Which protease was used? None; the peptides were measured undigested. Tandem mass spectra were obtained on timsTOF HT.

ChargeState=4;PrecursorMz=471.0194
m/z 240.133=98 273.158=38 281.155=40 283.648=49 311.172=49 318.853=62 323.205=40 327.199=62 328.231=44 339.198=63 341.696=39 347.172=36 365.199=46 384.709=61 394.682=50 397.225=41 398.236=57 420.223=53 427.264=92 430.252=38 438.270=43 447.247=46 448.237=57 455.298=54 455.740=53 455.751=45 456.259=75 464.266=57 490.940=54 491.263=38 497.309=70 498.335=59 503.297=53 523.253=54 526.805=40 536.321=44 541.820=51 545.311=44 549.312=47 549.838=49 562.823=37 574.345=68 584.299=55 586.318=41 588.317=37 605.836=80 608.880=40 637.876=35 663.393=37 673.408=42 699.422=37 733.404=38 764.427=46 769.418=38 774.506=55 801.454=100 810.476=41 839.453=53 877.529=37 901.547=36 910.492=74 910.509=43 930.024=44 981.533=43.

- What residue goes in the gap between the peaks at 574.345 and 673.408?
  A residue mass of 99.068, that of valine (V), matches the observed gap of 99.063.

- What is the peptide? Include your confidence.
  AFQKVVAGVAAALAHKYH (99%)

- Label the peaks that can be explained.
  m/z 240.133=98 [n/a] 273.158=38 [n/a] 281.155=40 [n/a] 283.648=49 [n/a] 311.172=49 [n/a] 318.853=62 [n/a] 323.205=40 [n/a] 327.199=62 [n/a] 328.231=44 [n/a] 339.198=63 [n/a] 341.696=39 [n/a] 347.172=36 [b3] 365.199=46 [n/a] 384.709=61 [y6 2+] 394.682=50 [n/a] 397.225=41 [n/a] 398.236=57 [n/a] 420.223=53 [y7 2+] 427.264=92 [n/a] 430.252=38 [n/a] 438.270=43 [n/a] 447.247=46 [n/a] 448.237=57 [n/a] 455.298=54 [internal QKVV] 455.740=53 [n/a] 455.751=45 [y8 2+] 456.259=75 [n/a] 464.266=57 [n/a] 490.940=54 [n/a] 491.263=38 [y9 2+] 497.309=70 [n/a] 498.335=59 [n/a] 503.297=53 [internal FQKV] 523.253=54 [n/a] 526.805=40 [n/a] 536.321=44 [n/a] 541.820=51 [n/a] 545.311=44 [n/a] 549.312=47 [n/a] 549.838=49 [n/a] 562.823=37 [n/a] 574.345=68 [b5] 584.299=55 [y4] 586.318=41 [n/a] 588.317=37 [n/a] 605.836=80 [n/a] 608.880=40 [n/a] 637.876=35 [n/a] 663.393=37 [n/a] 673.408=42 [b6] 699.422=37 [n/a] 733.404=38 [n/a] 764.427=46 [n/a] 769.418=38 [n/a] 774.506=55 [n/a] 801.454=100 [b8] 810.476=41 [n/a] 839.453=53 [y7] 877.529=37 [n/a] 901.547=36 [n/a] 910.492=74 [y8] 910.509=43 [n/a] 930.024=44 [n/a] 981.533=43 [y9].